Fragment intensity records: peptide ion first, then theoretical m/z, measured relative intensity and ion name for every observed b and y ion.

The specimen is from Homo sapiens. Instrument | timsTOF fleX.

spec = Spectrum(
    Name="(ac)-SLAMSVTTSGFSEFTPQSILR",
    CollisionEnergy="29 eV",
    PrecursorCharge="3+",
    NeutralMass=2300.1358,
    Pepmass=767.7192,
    Mz=np.array([545.798,662.848,732.360,977.461,1030.012,1090.589,1124.529,1211.561]),
    rel=np.array([86,56,100,55,55,73,40,43]),
    ann=["y9^2","y11^2","b7","b10","y19^2","y9","b11","b12"]
)

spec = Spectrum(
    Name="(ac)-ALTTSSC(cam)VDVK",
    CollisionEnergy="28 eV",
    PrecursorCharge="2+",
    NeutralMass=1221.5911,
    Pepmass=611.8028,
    Mz=np.array([603.298,763.329,862.398,895.419,996.467]),
    rel=np.array([89,63,47,62,100]),
    ann=["b6","b7","b8","y8","y9"]
)

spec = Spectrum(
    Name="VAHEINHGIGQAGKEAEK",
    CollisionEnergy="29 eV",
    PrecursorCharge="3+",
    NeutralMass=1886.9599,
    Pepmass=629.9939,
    Mz=np.array([308.172,331.179,401.204,429.714,437.214,486.257,514.767,544.291,578.797,661.352,664.341,726.384,732.389,790.905,801.400,806.913,858.422,859.434,860.447,871.434,917.469,1028.527,1030.553,1087.574]),
    rel=np.array([100,88,65,70,32,69,78,72,51,42,30,38,45,70,48,71,38,58,50,44,49,45,8,45]),
    ann=["b3","y6^2","b7^2","b8^2","b4","b9^2","b10^2","y11^2","b11^2","y6","b6","y14^2","y7","y15^2","b7","b16^2","b8","y16^2","y8","b17^2","y9","b10","y10","y11"]
)